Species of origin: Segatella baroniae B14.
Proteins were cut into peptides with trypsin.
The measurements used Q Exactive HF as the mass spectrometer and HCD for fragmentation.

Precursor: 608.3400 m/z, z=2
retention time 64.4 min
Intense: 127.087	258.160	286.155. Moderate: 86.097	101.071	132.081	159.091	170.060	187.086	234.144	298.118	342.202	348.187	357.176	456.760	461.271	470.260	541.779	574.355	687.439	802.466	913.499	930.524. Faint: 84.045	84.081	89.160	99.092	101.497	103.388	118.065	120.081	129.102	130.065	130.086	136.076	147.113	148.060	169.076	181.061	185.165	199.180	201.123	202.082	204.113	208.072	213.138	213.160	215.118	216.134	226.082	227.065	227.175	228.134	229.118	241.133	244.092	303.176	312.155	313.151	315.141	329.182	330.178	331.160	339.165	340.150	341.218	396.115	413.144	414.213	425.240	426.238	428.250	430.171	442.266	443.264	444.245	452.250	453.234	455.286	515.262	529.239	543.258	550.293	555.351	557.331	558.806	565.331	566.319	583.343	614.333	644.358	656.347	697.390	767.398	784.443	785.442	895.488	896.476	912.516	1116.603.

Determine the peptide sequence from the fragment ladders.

With a charge of 2+, the precursor at m/z 608.3400 amounts to 1214.665 Da as a neutral molecule.

The y ladder begins at 19.018 (water plus a proton) and is read from the C-terminus:
y1 147.113: +128.095 = K
y2 234.144: +87.031 = S
y3 348.187: +114.043 = N
y4 461.271: +113.084 = L/I
y5 574.355: +113.084 = L/I
y6 687.439: +113.084 = L/I
y7 802.466: +115.027 = D
y8 930.524: +128.058 = Q
y9 1116.603: +186.079 = W
From: last y ion; to: whole peptide (MH+); difference: 99.07 = V

The b-ion series, read from the N-terminus, with a start of 1.007 (one proton):
b2 286.155: +285.148 = a gap that could be E + R, or V + W
b3 414.213: +128.058 = Q
b4 529.239: +115.026 = D

The peptide that matches is VWQDIILNSK, with a calculated mass of 1214.666 Da. The mass differences alone cannot distinguish L from I.

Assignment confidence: 99%
Fragment assignments: 84.045 (imm Q-NH3), 84.081 (imm K-NH3), 86.097 (imm L/I), 101.071 (imm Q), 129.102 (y1-H2O), 130.086 (y1-NH3), 147.113 (y1), 159.091 (imm W), 199.180 (int. II-CO), 201.123 (int. DI-CO), 202.082 (int. NS), 216.134 (y2-H2O), 227.175 (int. II), 228.134 (int. LN), 229.118 (int. DI), 234.144 (y2), 244.092 (int. QD), 258.160 (a2), 286.155 (b2), 330.178 (y3-H2O), 331.160 (y3-NH3), 341.218 (int. ILN), 342.202 (int. DII), 348.187 (y3), 357.176 (int. QDI), 414.213 (b3), 428.250 (int. ILNS), 430.171 (int. WQD), 443.264 (y4-H2O), 444.245 (y4-NH3), 455.286 (int. DIIL), 456.760 (y8-H2O++), 461.271 (y4), 470.260 (int. QDII), 529.239 (b4), 543.258 (int. WQDI), 550.293 (y9-NH3++), 557.331 (y5-NH3), 558.806 (y9++), 574.355 (y5), 687.439 (y6), 785.442 (y7-NH3), 802.466 (y7), 912.516 (y8-H2O), 913.499 (y8-NH3), 930.524 (y8), 1116.603 (y9)